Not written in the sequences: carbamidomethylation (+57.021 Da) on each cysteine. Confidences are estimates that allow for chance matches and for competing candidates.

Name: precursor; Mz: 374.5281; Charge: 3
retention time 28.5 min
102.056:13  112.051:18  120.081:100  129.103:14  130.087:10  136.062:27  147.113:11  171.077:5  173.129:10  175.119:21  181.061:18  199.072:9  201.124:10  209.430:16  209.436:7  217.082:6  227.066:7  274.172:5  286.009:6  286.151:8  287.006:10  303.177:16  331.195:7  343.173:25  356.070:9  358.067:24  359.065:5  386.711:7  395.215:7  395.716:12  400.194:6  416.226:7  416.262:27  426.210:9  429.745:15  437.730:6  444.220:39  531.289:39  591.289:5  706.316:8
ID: RADTFDLQR
Confidence: almost certain
Modifications: none; Elemental formula: C47H76N16O16; Error: -0.0 ppm; Share of listed intensity explained: 53%; Bonds covered: 6 of 8; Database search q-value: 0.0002; Protein match: Dolichyl-diphosphooligosaccharide--protein glycosyltransferase subunit TUSC3 (Tusc3, Q8BTV1); Organism: Mus musculus; Precursor neutral mass: 1120.562 Da; Residues the ladder does not order: R1-D3
Identified fragments: 175.119 = y1 | 303.177 = y2 | 416.262 = y3 | 531.289 = y4 | 343.173 = b3 | 444.220 = b4 | 591.289 = b5 | 706.316 = b6 | 286.151 = y2-NH3 | 426.210 = b4-H2O | 416.226 = a4 | 199.072 = int(DT-H2O) | 217.082 = int(DT) | 120.081 = imm F

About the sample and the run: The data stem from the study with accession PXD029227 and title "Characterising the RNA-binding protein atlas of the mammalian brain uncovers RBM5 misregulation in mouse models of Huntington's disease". The sample analysed here came from Mus musculus. Recorded for this sample: material: brain hemisphere dissociated cells; genotype: wild type (R6/2 littermate); treatment: UV cross-linked (254 nm); extract: oligo(dT) pull-down of RNA-bound peptides; method: Q Exactive HF, C18 nanoLC, DDA. Digestion was done with trypsin. Precursors were fragmented using HCD.